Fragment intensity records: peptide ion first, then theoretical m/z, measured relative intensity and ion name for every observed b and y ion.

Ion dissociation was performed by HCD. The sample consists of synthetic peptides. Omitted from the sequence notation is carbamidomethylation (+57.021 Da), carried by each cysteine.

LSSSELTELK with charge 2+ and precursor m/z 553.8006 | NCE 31
-----
147.113 -- 16 (y1+)
201.123 -- 62 (b2+)
260.197 -- 19 (y2+)
389.239 -- 8 (y3+)
410.227 -- 1 (y7++)
453.743 -- 3 (y8++)
490.287 -- 25 (y4+)
497.259 -- 2 (y9++)
504.230 -- 7 (b5+)
603.371 -- 27 (y5+)
617.314 -- 1 (b6+)
732.414 -- 19 (y6+)
819.446 -- 29 (y7+)
847.404 -- 2 (b8+)
906.478 -- 100 (y8+)
993.510 -- 74 (y9+)
-----

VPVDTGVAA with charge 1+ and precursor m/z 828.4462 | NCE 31
-----
161.092 -- 5 (y2+)
197.128 -- 48 (b2+)
296.197 -- 14 (b3+)
411.224 -- 43 (b4+)
512.271 -- 20 (b5+)
569.293 -- 100 (b6+)
668.361 -- 52 (b7+)
729.378 -- 21 (y8+)
739.398 -- 22 (b8+)
-----

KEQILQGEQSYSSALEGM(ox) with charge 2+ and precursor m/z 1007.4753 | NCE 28
-----
166.053 -- 60 (y1+)
223.075 -- 100 (y2+)
352.117 -- 45 (y3+)
386.203 -- 11 (b3+)
465.201 -- 56 (y4+)
499.287 -- 33 (b4+)
536.238 -- 17 (y5+)
612.372 -- 36 (b5+)
623.271 -- 11 (y6+)
710.303 -- 19 (y7+)
740.430 -- 44 (b6+)
775.378 -- 25 (b14++)
797.452 -- 13 (b7+)
831.920 -- 11 (b15++)
924.952 -- 22 (b17++)
926.494 -- 21 (b8+)
1054.553 -- 20 (b9+)
1141.585 -- 12 (b10+)
1304.648 -- 17 (b11+)
1391.680 -- 11 (b12+)
-----